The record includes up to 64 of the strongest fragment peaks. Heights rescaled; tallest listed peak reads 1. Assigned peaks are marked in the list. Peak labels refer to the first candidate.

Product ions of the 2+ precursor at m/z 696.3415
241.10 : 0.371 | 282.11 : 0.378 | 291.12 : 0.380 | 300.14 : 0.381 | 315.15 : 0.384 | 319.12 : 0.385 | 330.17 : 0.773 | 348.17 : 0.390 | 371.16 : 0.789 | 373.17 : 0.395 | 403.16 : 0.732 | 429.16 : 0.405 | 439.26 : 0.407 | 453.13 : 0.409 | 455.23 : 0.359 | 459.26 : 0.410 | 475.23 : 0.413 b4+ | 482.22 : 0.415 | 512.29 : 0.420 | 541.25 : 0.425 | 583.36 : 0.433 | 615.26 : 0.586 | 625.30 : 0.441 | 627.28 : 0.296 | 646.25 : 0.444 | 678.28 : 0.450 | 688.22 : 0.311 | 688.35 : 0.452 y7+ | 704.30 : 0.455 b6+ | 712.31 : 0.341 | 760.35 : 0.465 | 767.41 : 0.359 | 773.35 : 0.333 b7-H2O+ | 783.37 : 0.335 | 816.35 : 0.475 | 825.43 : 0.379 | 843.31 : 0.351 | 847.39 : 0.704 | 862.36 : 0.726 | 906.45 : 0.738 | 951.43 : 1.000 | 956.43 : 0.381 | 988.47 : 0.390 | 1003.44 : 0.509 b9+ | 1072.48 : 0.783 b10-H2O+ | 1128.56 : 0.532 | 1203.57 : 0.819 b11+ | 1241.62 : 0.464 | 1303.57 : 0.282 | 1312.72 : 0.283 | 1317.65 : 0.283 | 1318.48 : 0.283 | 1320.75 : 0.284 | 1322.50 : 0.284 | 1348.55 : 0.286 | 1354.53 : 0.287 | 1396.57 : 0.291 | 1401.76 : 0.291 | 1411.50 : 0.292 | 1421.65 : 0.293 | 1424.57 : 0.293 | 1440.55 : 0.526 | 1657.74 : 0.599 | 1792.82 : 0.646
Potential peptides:
* DIVM(+15.99)TQSPDSLAV 0.90
PTMs: oxidation on M4 | Calculated monoisotopic mass: 1390.6650 Da | Share of listed intensity explained: 13% | From protein: Immunoglobulin kappa variable 4-1 (IGKV4-1, P06312) | Protein positions: 21-33 | Protein's organism: Homo sapiens | Neutral mass: 1390.668 Da

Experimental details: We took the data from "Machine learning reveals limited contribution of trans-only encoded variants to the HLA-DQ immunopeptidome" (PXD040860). The specimen is from Homo sapiens. Recorded for this sample: run type: fraction series; strain: IHW09093; material: HLA-homozygous B lymphoblastoid cells; medium: RPMI with 15% fetal bovine serum and sodium pyruvate; extract: HLA-DQ-bound peptides (SPVL3 antibody affinity eluate); fraction: RP-HPLC fraction 22. Protease digestion: not performed. Instrument used: TripleTOF 5600.